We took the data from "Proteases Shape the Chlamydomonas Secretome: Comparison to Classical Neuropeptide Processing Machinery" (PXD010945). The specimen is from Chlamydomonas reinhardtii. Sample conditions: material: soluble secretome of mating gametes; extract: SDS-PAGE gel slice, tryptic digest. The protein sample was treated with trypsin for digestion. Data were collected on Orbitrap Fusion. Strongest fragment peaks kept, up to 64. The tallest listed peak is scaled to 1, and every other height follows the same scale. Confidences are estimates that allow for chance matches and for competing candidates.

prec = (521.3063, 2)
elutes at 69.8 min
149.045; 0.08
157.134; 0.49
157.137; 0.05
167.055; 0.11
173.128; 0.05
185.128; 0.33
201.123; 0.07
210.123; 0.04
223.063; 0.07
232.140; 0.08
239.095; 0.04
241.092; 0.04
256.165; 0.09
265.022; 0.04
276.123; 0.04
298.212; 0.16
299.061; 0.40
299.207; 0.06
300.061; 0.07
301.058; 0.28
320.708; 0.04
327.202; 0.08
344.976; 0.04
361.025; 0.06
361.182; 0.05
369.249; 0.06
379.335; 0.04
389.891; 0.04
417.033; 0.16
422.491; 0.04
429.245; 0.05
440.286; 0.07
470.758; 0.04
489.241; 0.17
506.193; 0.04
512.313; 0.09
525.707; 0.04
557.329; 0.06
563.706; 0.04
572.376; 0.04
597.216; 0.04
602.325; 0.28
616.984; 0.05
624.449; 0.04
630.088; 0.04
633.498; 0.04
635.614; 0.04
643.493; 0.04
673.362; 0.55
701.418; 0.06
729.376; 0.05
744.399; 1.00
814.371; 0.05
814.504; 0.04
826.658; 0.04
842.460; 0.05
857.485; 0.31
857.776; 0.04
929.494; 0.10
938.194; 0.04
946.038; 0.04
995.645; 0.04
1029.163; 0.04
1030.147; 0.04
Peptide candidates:
1. ALIAALQEGR, very high
Calculated mass: 1040.5978 Da
Precursor mass error: +0.2 ppm
From protein: D-isomer specific 2-hydroxyacid dehydrogenase NAD-binding domain-containing protein (CHLRE_16g689700v5, A0A2K3CU69)
Position in protein: 306-315
Residues the ladder does not order: A1-L2, G9-R10
Peak identities: 744.399 [y7+], 673.362 [y6+], 157.134 [a2+], 185.128 [b2+], 857.485 [y8+], 602.325 [y5+], 489.241 [y4+], 298.212 [b3+], 256.165 [internal-IAA], 232.140 [y2+], 440.286 [b5+], 369.249 [b4+], 429.245 [y8++], 361.182 [y3+]